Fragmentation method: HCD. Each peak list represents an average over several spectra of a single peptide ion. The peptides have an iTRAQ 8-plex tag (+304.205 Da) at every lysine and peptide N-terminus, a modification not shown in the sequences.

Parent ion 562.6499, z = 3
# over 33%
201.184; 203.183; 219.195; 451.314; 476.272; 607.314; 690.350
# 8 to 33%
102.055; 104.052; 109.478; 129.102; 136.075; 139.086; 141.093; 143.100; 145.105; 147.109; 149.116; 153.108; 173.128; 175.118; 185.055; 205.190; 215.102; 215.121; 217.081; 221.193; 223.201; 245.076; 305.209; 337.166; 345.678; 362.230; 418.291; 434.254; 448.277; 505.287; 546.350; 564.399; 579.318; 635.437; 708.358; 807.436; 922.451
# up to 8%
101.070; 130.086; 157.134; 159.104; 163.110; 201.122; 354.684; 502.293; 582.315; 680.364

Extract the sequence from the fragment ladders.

Neutral precursor mass: 1684.928 Da, from m/z 562.6499 at charge 3+.

With water plus a proton (19.018) as the starting point, the y ladder from the C-terminus reads:
y1 451.314: +432.296 = K(+304.21)
y2 564.399: +113.085 = L/I
y3 635.437: +71.038 = A
MH+ minus the last y ion: 1050.50 = a gap, left open

b ladder as read from the N-terminus, with a proton (1.007) as the base:
b1 362.230: +361.223 = G with the terminal +304.21
b2 476.272: +114.042 = N
b3 607.314: +131.042 = M
b4 708.358: +101.044 = T
b6 922.451: +214.093 = perhaps D + V (order unknown)

Across the two ladders, b 922.451 to the complement of y 635.437: 129.05 = E

These singly charged ions give only part of the sequence: GNMT<gap 214.093>EALK. I and L are not distinguished.

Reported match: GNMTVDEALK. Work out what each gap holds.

VD accounts for the 214.093 gap (calc. 214.095).
Its calculated mass is 1684.928 Da, and the precursor gives 1684.928.

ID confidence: 99%
Matched peaks: b2 476.272, y1 451.314, b3 607.314, b4-H2O 690.350, b1 362.230, b4 708.358, y2 564.399, immonium M 104.052, a3 579.318, immonium E 102.055, b6 922.451, whole tag 305.209, a2 448.277, y3 635.437, a4 680.364